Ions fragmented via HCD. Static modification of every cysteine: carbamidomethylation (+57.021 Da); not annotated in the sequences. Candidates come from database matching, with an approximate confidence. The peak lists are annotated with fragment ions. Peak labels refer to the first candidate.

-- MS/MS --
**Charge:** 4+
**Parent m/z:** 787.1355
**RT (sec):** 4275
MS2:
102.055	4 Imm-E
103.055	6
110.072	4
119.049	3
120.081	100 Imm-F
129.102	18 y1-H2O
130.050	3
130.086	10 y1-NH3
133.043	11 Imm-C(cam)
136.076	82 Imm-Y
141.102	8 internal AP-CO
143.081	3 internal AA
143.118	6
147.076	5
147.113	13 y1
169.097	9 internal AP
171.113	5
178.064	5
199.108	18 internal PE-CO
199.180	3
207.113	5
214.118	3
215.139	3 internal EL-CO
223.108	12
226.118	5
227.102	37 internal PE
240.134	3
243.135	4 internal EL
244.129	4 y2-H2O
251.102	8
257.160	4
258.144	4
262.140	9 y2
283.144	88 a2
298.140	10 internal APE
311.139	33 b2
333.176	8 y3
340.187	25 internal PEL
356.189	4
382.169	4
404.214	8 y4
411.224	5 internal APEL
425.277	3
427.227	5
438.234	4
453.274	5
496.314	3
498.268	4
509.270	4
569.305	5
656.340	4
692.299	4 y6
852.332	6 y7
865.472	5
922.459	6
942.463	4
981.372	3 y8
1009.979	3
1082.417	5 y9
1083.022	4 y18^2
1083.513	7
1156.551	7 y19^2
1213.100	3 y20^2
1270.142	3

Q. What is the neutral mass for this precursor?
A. Applying (m/z − 1.00728) × 4 yields 3144.513 Da.

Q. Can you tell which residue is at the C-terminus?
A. K (lysine).

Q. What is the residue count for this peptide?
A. 26 residues.

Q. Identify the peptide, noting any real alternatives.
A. FYAPELLFFAKRYKAAFTECCQAADK
Confidence: almost certain

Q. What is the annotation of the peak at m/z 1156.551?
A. m/z 1156.551 is due to y19^2, that is, the last 19 residues (FFAKRYKAAFTECCQAADK), charge 2+.

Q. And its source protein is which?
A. Albumin (ALB, P02768), residues 173 to 198.

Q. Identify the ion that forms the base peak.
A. m/z 120.081 is labelled Imm-F, which refers to the immonium ion of phenylalanine.